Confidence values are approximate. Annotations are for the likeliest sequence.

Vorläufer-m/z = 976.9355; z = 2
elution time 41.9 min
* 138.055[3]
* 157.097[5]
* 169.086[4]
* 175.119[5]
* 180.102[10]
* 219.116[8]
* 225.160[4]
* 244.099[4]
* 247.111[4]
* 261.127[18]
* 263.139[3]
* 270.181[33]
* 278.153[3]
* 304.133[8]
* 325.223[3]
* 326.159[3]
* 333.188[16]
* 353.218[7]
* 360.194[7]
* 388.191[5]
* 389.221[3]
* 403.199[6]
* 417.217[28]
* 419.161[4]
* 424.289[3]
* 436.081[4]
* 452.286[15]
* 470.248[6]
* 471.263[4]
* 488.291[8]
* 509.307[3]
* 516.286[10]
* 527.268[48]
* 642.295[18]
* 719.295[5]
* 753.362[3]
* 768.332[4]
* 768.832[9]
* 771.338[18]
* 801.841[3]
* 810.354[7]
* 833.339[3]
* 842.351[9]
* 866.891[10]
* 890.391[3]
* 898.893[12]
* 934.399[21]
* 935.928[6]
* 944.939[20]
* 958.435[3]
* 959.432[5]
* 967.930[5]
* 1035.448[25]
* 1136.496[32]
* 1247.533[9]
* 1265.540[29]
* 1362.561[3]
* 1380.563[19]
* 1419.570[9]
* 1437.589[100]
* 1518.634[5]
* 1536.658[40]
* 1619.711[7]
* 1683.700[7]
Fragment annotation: 1437.589 y13, 527.268 y5, 1536.658 y14, 270.181 b3, 1136.496 y10, 1265.540 y11, 417.217 b4, 1035.448 y9, 934.399 y8, 944.939 parent-CH4SO^2, 1380.563 y12, 261.127 internal LM[Oxidation], 771.338 y7, 642.295 y6, 333.188 y3, 452.286 b5-CH4SO, 898.893 y16^2, 866.891 y16-CH4SO^2, 516.286 b5, 842.351 y15^2, 1247.533 y11-H2O, 1419.570 y13-H2O, 768.832 y14^2, 488.291 a5, 219.116 internal M[Oxidation]V-CO, 304.133 internal M[Oxidation]VG, 1683.700 y15, 360.194 internal VLM[Oxidation], 353.218 b4-CH4SO, 810.354 y15-CH4SO^2, 470.248 y4, 157.097 b2, 967.930 parent-H2O^2, 175.119 y1, 719.295 y13^2, 1518.634 y14-H2O, 247.111 internal M[Oxidation]V, 419.161 internal M[Oxidation]VGN[Deamidated], 833.339 y15-H2O^2, 1362.561 y12-H2O, 509.307 b6-CH4SO, 801.841 b15-H2O^2, 389.221 a4
Best candidate: GVLM[Oxidation]VGN[Deamidated]ETTYEDGHGTR
Est. probability: 99%
Modifications: oxidation on M4 and deamidation on N7
Calculated mass: 1951.8582 Da
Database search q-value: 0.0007
Precursor neutral mass: 1951.856 Da
Residues whose order the peaks leave open: G1-V2, G16-T17

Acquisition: Species sampled: Cricetulus griseus. Sample details: strain: CHO cells; material: cells; extract: cell surface capture N-glycopeptides (biotin hydrazide, streptavidin, PNGaseF release). For digestion, trypsin was used. The measurements were made on Q Exactive HF-X.